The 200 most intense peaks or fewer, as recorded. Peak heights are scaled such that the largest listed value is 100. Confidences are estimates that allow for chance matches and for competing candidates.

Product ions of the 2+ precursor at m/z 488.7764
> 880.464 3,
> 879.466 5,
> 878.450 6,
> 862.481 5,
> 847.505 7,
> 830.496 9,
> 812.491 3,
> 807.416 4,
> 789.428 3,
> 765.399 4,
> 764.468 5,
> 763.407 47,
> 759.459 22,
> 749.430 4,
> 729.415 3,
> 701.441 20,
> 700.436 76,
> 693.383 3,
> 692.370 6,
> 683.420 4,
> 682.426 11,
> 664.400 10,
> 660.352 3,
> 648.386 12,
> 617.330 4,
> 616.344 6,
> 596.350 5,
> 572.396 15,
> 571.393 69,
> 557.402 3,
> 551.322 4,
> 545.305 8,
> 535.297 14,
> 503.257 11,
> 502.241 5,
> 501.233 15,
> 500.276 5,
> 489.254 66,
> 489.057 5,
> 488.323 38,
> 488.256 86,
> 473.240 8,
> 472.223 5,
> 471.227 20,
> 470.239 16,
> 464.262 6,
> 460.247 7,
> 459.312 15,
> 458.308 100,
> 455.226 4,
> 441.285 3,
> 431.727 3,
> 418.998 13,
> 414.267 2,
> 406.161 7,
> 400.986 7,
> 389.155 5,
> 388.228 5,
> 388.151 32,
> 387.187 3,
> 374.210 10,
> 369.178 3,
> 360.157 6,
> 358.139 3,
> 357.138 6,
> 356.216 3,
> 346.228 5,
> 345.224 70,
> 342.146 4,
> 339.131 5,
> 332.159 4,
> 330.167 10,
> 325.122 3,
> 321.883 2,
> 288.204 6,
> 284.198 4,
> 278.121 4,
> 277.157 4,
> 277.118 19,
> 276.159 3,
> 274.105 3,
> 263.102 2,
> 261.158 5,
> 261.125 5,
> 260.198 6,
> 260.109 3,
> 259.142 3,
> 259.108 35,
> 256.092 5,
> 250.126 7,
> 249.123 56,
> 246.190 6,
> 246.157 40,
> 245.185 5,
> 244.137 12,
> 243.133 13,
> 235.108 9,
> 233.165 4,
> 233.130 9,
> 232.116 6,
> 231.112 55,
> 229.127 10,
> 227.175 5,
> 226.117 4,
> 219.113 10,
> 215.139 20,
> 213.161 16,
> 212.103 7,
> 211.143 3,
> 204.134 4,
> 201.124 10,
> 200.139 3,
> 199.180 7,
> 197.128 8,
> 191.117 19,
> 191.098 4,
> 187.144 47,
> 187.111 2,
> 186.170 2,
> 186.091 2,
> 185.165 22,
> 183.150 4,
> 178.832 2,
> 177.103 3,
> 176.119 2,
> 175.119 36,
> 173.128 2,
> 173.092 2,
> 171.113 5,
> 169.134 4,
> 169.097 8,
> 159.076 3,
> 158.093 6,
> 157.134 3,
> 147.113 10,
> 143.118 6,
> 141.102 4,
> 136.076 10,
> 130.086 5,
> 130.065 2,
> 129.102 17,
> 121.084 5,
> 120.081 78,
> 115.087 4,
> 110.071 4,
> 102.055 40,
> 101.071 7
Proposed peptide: EFELLVAR 99%
PTMs: none
Elemental formula: C45H73N11O13
Calculated mass: 975.5389 Da
Intensity explained: 49%
Cleavages seen: 7 of 7
Observed mass: 975.538 Da
Order not fixed by the main ion series: none
Annotated peaks:
y4	458.308
imm F	120.081
y6	700.436
y3	345.224
y5	571.393
a2	249.123
a1	102.055
y2	246.157
y1	175.119
b2-H2O	259.108
b3-H2O	388.151
int(LV-CO)	185.165
y6 isotope	701.441
int(EL-CO)	215.139
b2	277.118
int(LV)	213.161
y5 isotope	572.396
y4 isotope	459.312
b4-H2O	501.233
int(EL)	243.133
y6-H2O	682.426
y2-NH3	229.127
b3	406.161
y7	847.505
a2 isotope	250.126
int(LL-CO)	199.180
int(VA-CO)	143.118
y1-NH3	158.093
imm F isotope	121.084
int(VA)	171.113
y3 isotope	346.228
b3-H2O isotope	389.155
int(LL)	227.175
b4-H2O isotope	502.241
int(LVA)	284.198
b2 isotope	278.121
y4-NH3	441.285
int(ELL)	356.216
b2-H2O isotope	260.109
int(LV-CO) isotope	186.170

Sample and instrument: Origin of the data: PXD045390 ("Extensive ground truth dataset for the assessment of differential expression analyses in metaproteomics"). Cleavage enzyme: trypsin. MS instrument: Orbitrap Exploris 480 | fragmentation: HCD.